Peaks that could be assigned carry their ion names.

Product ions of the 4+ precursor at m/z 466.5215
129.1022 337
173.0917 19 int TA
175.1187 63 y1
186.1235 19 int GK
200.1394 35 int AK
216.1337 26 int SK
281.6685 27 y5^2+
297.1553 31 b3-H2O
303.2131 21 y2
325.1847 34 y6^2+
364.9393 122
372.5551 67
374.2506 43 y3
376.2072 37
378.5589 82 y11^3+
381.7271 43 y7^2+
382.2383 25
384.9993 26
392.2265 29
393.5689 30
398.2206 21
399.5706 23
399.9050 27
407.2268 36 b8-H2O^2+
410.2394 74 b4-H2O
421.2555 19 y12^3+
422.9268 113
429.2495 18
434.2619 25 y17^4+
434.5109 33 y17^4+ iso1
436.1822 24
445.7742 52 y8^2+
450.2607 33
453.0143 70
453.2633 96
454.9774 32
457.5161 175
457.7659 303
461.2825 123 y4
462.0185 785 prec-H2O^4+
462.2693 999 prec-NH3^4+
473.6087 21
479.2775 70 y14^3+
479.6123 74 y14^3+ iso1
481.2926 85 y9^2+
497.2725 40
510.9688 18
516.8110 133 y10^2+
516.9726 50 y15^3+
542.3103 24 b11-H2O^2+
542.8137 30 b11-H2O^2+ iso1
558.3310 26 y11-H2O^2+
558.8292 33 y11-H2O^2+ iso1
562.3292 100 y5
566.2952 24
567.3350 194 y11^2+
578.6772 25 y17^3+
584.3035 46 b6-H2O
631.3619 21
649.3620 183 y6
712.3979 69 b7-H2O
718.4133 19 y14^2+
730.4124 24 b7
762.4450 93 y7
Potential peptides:
1) EGKISSKTAAKLSTSAKR (prob. 99%)
Mods: none
Elemental formula: C78H143N25O27
Monoisotopic mass: 1862.0585 Da
Cleavages seen: 15 of 17
Protein match: Ubiquitin-conjugating enzyme E2 E2 (UBE2E2, Q96LR5)
Species: Homo sapiens

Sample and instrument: The specimen is from Homo sapiens. Proteins were digested with trypsin. Method used for fragmentation: HCD.